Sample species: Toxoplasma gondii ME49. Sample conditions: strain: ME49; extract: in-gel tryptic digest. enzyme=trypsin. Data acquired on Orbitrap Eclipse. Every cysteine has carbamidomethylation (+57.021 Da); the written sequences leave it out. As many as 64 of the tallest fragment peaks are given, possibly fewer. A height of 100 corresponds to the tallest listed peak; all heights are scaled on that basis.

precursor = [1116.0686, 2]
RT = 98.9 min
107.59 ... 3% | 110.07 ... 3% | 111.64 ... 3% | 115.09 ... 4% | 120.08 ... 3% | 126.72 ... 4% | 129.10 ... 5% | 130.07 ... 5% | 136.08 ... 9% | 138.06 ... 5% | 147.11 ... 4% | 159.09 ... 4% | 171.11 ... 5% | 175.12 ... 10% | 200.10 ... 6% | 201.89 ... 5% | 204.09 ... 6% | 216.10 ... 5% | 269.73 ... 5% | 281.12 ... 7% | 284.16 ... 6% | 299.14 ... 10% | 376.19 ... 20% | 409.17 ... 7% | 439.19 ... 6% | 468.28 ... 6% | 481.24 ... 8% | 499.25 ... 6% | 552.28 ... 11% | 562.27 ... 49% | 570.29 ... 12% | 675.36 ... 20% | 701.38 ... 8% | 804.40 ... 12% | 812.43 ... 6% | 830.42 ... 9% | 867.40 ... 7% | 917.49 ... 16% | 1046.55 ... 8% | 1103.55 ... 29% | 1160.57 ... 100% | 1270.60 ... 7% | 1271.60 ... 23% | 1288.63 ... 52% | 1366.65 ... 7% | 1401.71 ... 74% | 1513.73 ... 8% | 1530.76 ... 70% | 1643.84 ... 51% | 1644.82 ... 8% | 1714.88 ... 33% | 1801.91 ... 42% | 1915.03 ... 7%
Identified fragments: y1 +R (175.12) | y3 +SN (376.19) | y4 +W (562.27) | y5 +I (675.36) | y6 +E (804.40) | y7 +L (917.49) | y9 +GE (1103.55) | y10 +G (1160.57) | y11 +Q (1288.63) | y12 +L (1401.71) | y13 +E (1530.76) | y14 +L (1643.84) | y15 +A (1714.88) | y16 +S (1801.91) | b3 +GAS (216.10) | b8 (701.38) | b9 +E (830.42) | y11-H2O (1270.60) | y11-NH3 (1271.60) | y13-NH3 (1513.73) | b4-H2O (299.14) | b6-H2O (499.25) | b7-H2O (570.29) | Imm-W (159.09)
Candidates:
1) GASTLSALELQGGELEIWSNR, 99%
Modified residues: none | Explained intensity: 80% | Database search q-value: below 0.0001 | Protein: Peptidase S15, putative (TGME49_218540, S8EN43) | Location: 257-277 | Organism: Toxoplasma gondii